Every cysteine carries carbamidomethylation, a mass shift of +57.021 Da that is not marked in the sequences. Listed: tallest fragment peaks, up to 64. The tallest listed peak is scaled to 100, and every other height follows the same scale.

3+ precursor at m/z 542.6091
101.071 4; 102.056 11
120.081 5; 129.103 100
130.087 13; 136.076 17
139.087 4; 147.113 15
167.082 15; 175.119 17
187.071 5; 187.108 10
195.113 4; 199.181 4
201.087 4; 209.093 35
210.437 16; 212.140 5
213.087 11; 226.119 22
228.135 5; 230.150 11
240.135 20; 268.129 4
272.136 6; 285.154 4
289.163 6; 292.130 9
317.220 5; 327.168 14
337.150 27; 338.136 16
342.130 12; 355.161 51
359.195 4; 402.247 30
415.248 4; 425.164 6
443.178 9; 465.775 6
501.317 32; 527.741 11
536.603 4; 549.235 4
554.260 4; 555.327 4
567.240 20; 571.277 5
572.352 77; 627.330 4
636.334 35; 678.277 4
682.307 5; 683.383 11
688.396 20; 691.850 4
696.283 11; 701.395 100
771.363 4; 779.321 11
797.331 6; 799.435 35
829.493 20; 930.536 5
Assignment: KN(-17.03)EPDETKEAVINR
Confidence in the match: 75%
Competing matches: something unlisted (prob. 25%)
Observed mass: 1624.805 Da
Ion assignments: 102.056 (imm(E)); 175.119 (y(1)); 201.087 (internal EA); 209.093 (b(2)-NH3); 212.140 (internal TK-H2O); 213.087 (internal PD); 226.119 (b(2)); 228.135 (internal IN); 230.150 (internal TK); 272.136 (y(2)-NH3); 289.163 (y(2)); 327.168 (a(3)); 337.150 (b(3)-H2O); 338.136 (b(3)-NH3); 342.130 (internal EPD); 355.161 (b(3)); 359.195 (internal ETK); 402.247 (y(3)); 415.248 (y(7)(2+)); 443.178 (internal PDET); 465.775 (y(8)(2+)); 501.317 (y(4)); 527.741 (b(9)(2+)); 536.603 (p-H2O(3+)); 549.235 (b(5)-H2O); 555.327 (y(5)-NH3); 567.240 (b(5)); 571.277 (internal PDETK); 572.352 (y(5)); 627.330 (y(11)-H2O(2+)); 636.334 (y(11)(2+)); 678.277 (b(6)-H2O); 683.383 (y(6)-H2O); 691.850 (y(12)-H2O(2+)); 696.283 (b(6)); 701.395 (y(6)); 779.321 (b(7)-H2O); 797.331 (b(7)); 829.493 (y(7)); 930.536 (y(8))

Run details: Source organism: Clostridioides difficile 630. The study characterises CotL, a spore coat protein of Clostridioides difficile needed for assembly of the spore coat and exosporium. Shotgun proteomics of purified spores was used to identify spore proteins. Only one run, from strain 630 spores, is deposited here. Recorded for this sample: strain: 630; material: spores; extract: total spore proteins, urea 8 M. Protein cleavage by trypsin. MS/MS on Q Exactive HF, fragmentation by HCD.